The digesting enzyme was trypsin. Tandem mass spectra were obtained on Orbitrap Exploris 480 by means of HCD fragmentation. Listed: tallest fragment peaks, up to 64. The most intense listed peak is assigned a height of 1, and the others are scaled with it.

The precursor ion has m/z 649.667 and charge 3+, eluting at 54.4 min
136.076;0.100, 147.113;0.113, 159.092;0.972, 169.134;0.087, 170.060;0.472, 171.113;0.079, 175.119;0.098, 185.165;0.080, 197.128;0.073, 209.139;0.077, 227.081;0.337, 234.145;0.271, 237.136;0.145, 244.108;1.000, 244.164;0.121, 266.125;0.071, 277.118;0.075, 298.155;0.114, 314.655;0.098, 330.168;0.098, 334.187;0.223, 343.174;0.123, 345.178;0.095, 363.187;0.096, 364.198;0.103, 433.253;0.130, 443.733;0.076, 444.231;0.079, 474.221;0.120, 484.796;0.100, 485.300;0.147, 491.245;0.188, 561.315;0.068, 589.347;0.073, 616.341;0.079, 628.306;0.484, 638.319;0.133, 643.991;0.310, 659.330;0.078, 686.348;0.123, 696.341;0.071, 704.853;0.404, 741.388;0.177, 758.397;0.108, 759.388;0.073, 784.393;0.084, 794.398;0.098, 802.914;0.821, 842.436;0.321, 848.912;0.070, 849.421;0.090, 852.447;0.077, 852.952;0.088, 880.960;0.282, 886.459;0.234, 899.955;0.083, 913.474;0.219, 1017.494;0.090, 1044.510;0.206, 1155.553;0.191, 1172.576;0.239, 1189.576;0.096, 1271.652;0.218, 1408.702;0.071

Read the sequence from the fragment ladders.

The 3+ precursor at m/z 649.667 corresponds to a neutral mass of 1945.979 Da.

y fragments, read from the C-terminus, starting with one water and one proton (19.018):
y1 147.113: +128.095 = K
y2 234.145: +87.032 = S
y3 363.187: +129.042 = E
y4 491.245: +128.058 = Q
y5 628.306: +137.061 = H
y6 741.388: +113.082 = L/I
y7 842.436: +101.048 = T
y8 913.474: +71.038 = A
y9 1044.510: +131.036 = M
y10 1172.576: +128.066 = Q
y12 1408.702: +236.126 = possibly H + V
MH+ exceeds the last y ion by 538.28, corresponding to a stretch of undetermined residues

The b ladder begins at 1.007 (a proton) and is read from the N-terminus:
b2 244.108: +243.101 = possibly D + Q, or E + N, or G + W
b3 343.174: +99.066 = V

From b 343.174, y 1408.702 and the neutral mass: 196.12 = possibly P + V

These steps get as far as [243.101 Da]V[196.12 Da][236.126 Da]QMATLHQESK, leaving the gaps open. I and L are not distinguished.

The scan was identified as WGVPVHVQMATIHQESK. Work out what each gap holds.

Gap 243.101 -> WG (243.101)
Gap 196.12 -> PV (196.121)
Gap 236.126 -> HV (236.127)
Peptide mass: 1945.983 Da (calculated).

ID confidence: secure, 99%
Interpreted peaks:
mz,ion
147.113,y1
159.092,imm(W)
169.134,int(VP-28)
197.128,int(VP)
209.139,int(VH-28)
234.145,y2
237.136,int(VH)
244.108,b2
266.125,int(HQ)
314.655,y5(2+)
334.187,int(PVH)
343.174,b3
345.178,y3-18
363.187,y3
433.253,int(VPVH)
443.733,b8-17(2+)
444.231,b8-17(2+) 13C
474.221,y4-17
491.245,y4
561.315,int(PVHVQ)
628.306,y5
643.991,parent-17(3+)
696.341,y12-17(2+)
704.853,y12(2+)
741.388,y6
784.393,b14-17(2+)
794.398,y14-17(2+)
802.914,y14(2+)
842.436,y7
848.912,b15-17(2+)
849.421,b15-17(2+) 13C
852.447,y15(2+)
852.952,y15(2+) 13C
880.960,y16(2+)
886.459,b8-17
913.474,y8
1017.494,b9-17
1044.510,y9
1155.553,y10-17
1172.576,y10
1189.576,b11-17
1408.702,y12